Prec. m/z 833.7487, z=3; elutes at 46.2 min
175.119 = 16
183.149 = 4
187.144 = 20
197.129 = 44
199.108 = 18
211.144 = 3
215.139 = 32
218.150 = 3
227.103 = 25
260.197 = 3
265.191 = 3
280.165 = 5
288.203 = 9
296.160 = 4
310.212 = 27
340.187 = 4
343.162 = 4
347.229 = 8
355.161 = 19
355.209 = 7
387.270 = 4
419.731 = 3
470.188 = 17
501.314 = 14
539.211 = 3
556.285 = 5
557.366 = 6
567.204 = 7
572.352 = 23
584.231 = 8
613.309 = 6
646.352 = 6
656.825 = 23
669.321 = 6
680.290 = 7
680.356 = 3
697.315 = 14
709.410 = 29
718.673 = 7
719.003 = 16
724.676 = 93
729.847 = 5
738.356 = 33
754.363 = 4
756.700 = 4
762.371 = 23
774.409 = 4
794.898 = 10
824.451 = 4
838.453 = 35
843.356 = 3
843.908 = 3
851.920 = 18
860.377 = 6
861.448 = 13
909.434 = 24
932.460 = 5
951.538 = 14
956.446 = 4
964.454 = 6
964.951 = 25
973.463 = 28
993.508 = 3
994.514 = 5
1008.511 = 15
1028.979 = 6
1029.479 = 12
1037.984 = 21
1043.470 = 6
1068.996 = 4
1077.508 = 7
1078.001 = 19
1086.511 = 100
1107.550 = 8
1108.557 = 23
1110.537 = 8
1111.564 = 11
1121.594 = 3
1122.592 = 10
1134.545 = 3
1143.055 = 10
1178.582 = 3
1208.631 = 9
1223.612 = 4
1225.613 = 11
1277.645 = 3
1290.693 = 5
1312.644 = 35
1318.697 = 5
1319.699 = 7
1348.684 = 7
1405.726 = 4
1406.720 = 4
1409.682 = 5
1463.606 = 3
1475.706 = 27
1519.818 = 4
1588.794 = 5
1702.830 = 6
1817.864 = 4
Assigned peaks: {"175.119": "y1", "183.149": "LP-28 internal", "187.144": "a2", "197.129": "b2-18", "199.108": "PE-28 internal", "211.144": "LP internal", "215.139": "b2", "227.103": "PE internal", "288.203": "y2", "310.212": "b3-18", "340.187": "LPE internal", "343.162": "DNL internal", "355.161": "PEQ internal", "355.209": "y6^2", "387.270": "y3", "419.731": "y7^2", "470.188": "PEQD internal", "501.314": "y4", "556.285": "y9^2", "572.352": "y5", "584.231": "PEQDN internal", "613.309": "y10^2", "656.825": "y11^2", "697.315": "PEQDNL internal", "709.410": "y6", "724.676": "y18^3", "729.847": "y12-17^2", "738.356": "y12^2", "762.371": "y19^3", "794.898": "y13^2", "838.453": "y7", "851.920": "y14^2", "909.434": "y15^2", "951.538": "y8", "964.454": "b16^2", "964.951": "y16-17^2", "973.463": "y16^2", "1028.979": "y17-18^2", "1029.479": "y17-17^2", "1037.984": "y17^2", "1077.508": "y18-18^2", "1078.001": "y18-17^2", "1086.511": "y18^2", "1111.564": "y9", "1134.545": "y19-17^2", "1143.055": "y19^2", "1225.613": "y10", "1312.644": "y11", "1475.706": "y12", "1588.794": "y13", "1702.830": "y14", "1817.864": "y15"}
First choice: LTLPEQDNLYSNC[Carbamidomethyl]IEHANVLR (prob. 99%)
Chemical formula: C107H171N31O36S
Error: +0.8 ppm
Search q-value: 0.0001
Protein match: Fructose-bisphosphate aldolase class 1 (fda, P74309)
Protein positions: 219-239
Organism: Synechocystis sp.
Residues whose order the peaks leave open: L1-T2
Apparently also in the isolation window: SAVGEIDQISIDYEK, 2+, precursor 833.91. Ions: y6 754.363, y9 1110.537, y10 1223.612, y12 1409.682

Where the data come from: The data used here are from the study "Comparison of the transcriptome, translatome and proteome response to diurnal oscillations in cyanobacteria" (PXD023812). The biological material was derived from Synechocystis sp. PCC 6803 substr. GT-I. Conditions of this sample: strain: PCC 6803 substrain GT-I; material: cells; medium: BG-11; setting: turbidostat photobioreactor, artificial day-night light regime, 7% CO2. The digesting enzyme was trypsin. The peptide ions were fragmented by HCD; the mass spectrometer was Q Exactive HF.